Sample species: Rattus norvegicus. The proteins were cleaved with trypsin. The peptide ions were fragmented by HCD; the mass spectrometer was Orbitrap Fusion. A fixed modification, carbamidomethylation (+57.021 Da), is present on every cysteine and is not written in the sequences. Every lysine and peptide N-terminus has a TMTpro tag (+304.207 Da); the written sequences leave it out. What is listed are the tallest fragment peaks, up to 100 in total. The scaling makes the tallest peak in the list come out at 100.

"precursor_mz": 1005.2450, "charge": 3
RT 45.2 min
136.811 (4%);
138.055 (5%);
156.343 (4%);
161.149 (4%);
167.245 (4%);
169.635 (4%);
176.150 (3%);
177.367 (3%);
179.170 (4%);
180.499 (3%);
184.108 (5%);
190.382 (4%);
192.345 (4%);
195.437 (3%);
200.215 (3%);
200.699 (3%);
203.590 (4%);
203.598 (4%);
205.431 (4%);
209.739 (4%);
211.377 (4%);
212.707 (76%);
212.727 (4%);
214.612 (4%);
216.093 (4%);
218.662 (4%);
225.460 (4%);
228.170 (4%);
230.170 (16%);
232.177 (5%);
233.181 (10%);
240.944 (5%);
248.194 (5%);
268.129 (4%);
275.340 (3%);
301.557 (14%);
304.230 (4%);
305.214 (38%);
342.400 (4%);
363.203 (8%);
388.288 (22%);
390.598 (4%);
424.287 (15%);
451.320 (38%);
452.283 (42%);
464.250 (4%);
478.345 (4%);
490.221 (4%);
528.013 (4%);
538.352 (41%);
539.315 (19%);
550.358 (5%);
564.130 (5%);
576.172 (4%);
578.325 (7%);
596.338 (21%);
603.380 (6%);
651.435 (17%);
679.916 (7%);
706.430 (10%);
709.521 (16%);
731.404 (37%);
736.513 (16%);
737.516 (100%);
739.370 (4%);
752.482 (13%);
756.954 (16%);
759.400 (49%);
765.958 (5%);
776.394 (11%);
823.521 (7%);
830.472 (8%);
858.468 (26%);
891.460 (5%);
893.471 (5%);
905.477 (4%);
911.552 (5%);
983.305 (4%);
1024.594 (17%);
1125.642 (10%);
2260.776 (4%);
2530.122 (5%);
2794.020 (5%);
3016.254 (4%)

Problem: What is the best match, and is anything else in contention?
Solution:
1. KPPPATGTATVMQTGGSATLSK [secure]

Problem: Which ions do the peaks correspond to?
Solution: b1 = 737.516, y2 = 538.352, y1 = 451.320, intact tag = 305.214, y3 = 651.435, y8 = 1024.594, b10-18(2+) = 756.954, a1 = 709.521, y4 = 752.482, y9 = 1125.642, b9-18(2+) = 706.430, internal PPPA = 363.203, y5 = 823.521, b8(2+) = 679.916, b5(2+) = 550.358, b10(2+) = 765.958, internal PPPAT = 464.250

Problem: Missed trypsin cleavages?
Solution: None were missed.